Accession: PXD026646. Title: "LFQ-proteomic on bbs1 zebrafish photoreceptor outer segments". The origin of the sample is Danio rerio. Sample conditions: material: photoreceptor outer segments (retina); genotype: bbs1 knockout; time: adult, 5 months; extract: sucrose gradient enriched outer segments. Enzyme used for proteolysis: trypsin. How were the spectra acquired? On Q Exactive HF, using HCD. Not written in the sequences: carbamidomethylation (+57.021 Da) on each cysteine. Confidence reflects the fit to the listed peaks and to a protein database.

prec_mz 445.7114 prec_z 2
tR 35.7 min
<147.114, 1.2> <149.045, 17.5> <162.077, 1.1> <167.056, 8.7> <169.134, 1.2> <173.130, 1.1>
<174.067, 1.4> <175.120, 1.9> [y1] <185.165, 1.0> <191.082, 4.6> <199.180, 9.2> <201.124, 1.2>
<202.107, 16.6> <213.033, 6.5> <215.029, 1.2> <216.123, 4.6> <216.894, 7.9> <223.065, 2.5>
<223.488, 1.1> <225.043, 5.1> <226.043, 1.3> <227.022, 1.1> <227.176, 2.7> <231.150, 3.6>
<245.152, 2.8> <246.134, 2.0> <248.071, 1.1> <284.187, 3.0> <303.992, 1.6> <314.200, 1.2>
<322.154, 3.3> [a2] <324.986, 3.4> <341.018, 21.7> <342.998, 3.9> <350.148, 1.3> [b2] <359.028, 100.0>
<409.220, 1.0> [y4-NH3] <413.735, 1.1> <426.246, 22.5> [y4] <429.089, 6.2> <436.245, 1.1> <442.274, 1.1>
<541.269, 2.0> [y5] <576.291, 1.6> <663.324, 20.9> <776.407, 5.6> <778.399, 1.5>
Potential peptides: {"YWDPGPR": "85%"}
Chemical formula: C42H55N11O11; Backbone bonds with an ion: 3 of 6; Precursor neutral mass: 889.408 Da